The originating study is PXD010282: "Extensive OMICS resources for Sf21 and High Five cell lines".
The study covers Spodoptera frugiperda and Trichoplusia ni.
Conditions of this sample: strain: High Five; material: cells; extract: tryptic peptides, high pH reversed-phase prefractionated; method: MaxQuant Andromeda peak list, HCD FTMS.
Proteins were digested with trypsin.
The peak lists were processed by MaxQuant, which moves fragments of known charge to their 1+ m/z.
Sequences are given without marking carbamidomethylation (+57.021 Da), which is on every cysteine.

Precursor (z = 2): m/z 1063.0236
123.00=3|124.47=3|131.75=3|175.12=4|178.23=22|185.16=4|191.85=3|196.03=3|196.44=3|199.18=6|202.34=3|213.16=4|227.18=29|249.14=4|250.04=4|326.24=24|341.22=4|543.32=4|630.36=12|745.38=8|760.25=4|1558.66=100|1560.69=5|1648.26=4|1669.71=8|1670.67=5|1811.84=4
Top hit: IIVIQPNNDEEDDSPATVR (prob. 0.90)
Modified residues: none | Precursor error: -0.4 ppm | Matched intensity: 71% | Backbone bonds with an ion: 7 of 18 | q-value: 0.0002 | From protein: Uncharacterized protein LOC113508914 isoform X1 (LOC113508914, A0A7E5X3W4) | Protein positions: 482-500 | Protein's organism: Trichoplusia ni | Measured neutral mass: 2124.033 Da
Labelled peaks:
y(1): 175.12
int. IV-CO: 185.16
a(2): 199.18
int. IV: 213.16
b(2): 227.18
b(3): 326.24
int. VIQ: 341.22
y(5): 543.32
y(6): 630.36
y(7): 745.38
y(14): 1558.66